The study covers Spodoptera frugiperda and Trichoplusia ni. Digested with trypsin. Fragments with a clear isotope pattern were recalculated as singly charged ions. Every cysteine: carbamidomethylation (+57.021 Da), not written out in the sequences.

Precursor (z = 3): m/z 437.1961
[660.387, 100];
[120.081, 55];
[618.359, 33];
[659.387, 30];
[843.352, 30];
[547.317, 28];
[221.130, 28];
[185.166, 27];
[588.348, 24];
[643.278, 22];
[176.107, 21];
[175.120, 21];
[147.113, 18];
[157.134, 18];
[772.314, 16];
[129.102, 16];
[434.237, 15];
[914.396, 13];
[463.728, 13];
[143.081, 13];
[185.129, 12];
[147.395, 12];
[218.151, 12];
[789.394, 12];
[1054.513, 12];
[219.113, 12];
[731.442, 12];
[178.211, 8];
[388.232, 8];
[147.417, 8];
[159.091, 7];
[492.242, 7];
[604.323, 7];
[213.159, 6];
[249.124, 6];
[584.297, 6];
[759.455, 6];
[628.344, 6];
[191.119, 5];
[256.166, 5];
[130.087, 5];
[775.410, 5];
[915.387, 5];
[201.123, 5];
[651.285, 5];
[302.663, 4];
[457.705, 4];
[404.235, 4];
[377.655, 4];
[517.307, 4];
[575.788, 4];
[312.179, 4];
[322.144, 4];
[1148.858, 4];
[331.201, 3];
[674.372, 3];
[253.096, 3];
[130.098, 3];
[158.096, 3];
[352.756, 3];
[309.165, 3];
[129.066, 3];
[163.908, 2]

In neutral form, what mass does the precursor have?
It is 1308.566 Da, since (m/z − 1.00728) × 3 gives that value.

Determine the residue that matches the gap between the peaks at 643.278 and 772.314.
The match is glutamate (E): gap 129.036, residue mass 129.043.

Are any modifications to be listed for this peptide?
No.

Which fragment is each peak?
m/z 175.120: y1
m/z 312.179: y2
m/z 643.278: y5
m/z 322.144: y5(2+)
m/z 772.314: y6
m/z 843.352: y7
m/z 914.396: y8
m/z 457.705: y8(2+)
m/z 249.124: b2
m/z 377.655: y6-H2O(2+)
m/z 221.130: a2
m/z 120.081: immonium F

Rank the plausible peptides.
FTFAAEGNCHR 99%

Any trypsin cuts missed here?
No.